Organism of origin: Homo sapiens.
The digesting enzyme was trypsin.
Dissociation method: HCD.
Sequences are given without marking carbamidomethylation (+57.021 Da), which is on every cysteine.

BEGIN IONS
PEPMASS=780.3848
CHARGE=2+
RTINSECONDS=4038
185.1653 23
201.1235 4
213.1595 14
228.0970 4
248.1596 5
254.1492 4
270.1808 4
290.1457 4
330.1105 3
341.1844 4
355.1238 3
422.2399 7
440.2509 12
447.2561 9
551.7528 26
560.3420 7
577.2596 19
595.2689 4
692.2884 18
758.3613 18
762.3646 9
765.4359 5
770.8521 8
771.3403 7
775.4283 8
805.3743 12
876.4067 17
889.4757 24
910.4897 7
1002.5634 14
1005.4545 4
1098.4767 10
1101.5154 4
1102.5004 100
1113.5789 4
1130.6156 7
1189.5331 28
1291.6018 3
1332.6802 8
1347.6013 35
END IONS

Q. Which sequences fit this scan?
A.
1. VLGTSPEAIDSAEN[+0.9840]R (very strong, 99%)

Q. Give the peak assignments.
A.
m/z 290.1457: y_2 +N[+0.9840]R
m/z 577.2596: y_5 +SAE
m/z 692.2884: y_6 +D
m/z 805.3743: y_7 +I
m/z 876.4067: y_8 +A
m/z 1005.4545: y_9 +E
m/z 1102.5004: y_10 +P
m/z 551.7528: y_10(2+)
m/z 1189.5331: y_11 +S
m/z 595.2689: y_11(2+)
m/z 1347.6013: y_13 +GT
m/z 213.1595: b_2 +VL
m/z 270.1808: b_3 +G
m/z 440.2509: b_5-H2O
m/z 185.1653: a_2

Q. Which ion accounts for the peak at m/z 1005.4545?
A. The ion y_9 accounts for m/z 1005.4545: the last 9 residues (EAIDSAENR), charge 1+.